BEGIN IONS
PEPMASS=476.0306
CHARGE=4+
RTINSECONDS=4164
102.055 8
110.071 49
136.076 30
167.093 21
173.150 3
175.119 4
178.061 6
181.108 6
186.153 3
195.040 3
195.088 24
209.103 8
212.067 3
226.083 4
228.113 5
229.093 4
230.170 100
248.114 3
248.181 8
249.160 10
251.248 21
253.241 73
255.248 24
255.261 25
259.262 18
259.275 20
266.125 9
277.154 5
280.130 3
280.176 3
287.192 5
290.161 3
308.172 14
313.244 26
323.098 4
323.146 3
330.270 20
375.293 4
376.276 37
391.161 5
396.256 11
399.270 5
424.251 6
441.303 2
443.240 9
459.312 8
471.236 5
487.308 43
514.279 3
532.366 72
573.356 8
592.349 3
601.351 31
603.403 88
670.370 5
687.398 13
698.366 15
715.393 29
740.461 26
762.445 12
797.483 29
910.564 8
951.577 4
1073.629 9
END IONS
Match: K[+229.1629]ENNIYLGHAGVK[+229.1629], 90% / [+229.1629]-KENNIYLGHAGVK[+229.1629], 5%
PTMs: a TMT 6/10/11-plex tag on K1 and a TMT 6/10/11-plex tag on K13
Formula: C80[13C]8H143N21[15N]2O23
Mass error: -0.2 ppm
Share of listed intensity explained: 69%
Backbone bonds with an ion: 10 of 12
Residues the ladder does not order: K1-E2, G11-V12
Fragment annotation, assuming the first: 102.055 E immonium; 110.071 H immonium; 136.076 Y immonium; 167.093 internal-GH-CO; 181.108 internal-HA-CO; 195.088 internal-GH; 209.103 internal-HA; 229.093 internal-NN; 230.170 cleaved tag; 249.160 internal-IY-CO; 266.125 internal-GHA; 277.154 internal-IY; 308.172 internal-LGH; 323.146 internal-GHAG; 330.270 a1; 376.276 y1; 459.312 a2; 471.236 internal-YLGH; 487.308 b2; 532.366 y3; 573.356 a3; 601.351 b3; 603.403 y4; 687.398 a4; 698.366 b4-NH3; 715.393 b4; 740.461 y5; 797.483 y6; 910.564 y7; 1073.629 y8

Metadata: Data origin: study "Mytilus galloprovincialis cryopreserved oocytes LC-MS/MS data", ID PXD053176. The sample comes from Mytilus galloprovincialis. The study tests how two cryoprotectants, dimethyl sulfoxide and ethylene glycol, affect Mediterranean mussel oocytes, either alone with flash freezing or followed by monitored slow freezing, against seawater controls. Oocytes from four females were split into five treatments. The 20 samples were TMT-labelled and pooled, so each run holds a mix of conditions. Experimental condition: material: oocytes; multiplexed conditions: seawater control, DMSO 1.5 M, ethylene glycol 1.5 M, each cryoprotectant with flash freezing or monitored slow freezing; fraction: 4. Enzymatic digestion was performed using trypsin. The peptides were measured on LTQ Orbitrap Elite.